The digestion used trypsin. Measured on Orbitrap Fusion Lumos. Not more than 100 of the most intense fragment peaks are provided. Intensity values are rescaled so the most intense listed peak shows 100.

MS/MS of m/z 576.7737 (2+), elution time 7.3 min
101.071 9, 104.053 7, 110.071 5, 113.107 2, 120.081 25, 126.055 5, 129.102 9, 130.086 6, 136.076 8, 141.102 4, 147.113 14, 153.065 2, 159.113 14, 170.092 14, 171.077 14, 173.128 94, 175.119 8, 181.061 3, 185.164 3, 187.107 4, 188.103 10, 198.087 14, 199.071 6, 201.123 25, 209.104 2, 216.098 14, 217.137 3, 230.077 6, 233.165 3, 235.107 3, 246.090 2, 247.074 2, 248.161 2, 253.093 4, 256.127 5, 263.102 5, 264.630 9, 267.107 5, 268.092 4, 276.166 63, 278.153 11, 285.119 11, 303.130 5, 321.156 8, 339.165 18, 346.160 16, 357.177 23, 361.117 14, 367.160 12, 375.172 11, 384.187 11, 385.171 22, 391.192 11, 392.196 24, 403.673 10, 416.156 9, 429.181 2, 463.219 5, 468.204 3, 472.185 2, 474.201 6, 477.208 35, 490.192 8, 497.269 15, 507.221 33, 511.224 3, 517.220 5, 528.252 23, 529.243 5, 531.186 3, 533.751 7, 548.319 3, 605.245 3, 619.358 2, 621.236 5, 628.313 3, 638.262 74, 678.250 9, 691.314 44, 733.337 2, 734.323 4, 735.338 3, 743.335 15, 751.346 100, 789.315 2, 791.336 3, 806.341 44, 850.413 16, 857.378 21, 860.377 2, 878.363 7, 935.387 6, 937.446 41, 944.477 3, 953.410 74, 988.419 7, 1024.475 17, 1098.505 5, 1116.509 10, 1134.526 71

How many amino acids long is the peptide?
10 residues.

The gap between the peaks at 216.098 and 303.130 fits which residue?
The observed gap, 87.032, agrees with the residue mass of serine (S), 87.032.

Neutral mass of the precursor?
Evaluating 2 × (m/z − 1.00728) gives 1151.533 Da.

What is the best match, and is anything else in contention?
QSSVLMDNMK (confidence 0.99)

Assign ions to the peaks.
{"101.071": "a1", "104.053": "Imm-M", "129.102": "y1-H2O", "130.086": "y1-NH3", "147.113": "y1", "188.103": "a2", "198.087": "b2-H2O", "199.071": "b2-NH3", "216.098": "b2", "278.153": "y2", "285.119": "b3-H2O", "303.130": "b3", "361.117": "MDN internal", "375.172": "y3-NH3", "384.187": "b4-H2O", "385.171": "b4-NH3", "392.196": "y3", "474.201": "LMDN internal", "490.192": "y4-NH3", "497.269": "b5-H2O", "507.221": "y4", "621.236": "y5-NH3", "628.313": "b6-H2O", "638.262": "y5", "733.337": "y6-H2O", "734.323": "y6-NH3", "743.335": "b7-H2O", "751.346": "y6", "850.413": "y7", "857.378": "b8-H2O", "937.446": "y8", "988.419": "b9-H2O", "1024.475": "y9"}

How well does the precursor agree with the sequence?
Calculation gives m/z 576.7730, hence an error of +1.2 ppm.

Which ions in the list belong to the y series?
y1, y2, y3, y4, y5, y6, y7, y8 and y9.

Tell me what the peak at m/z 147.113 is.
The peak at m/z 147.113 is the ion y1, which here means the last residue (K), charge 1+.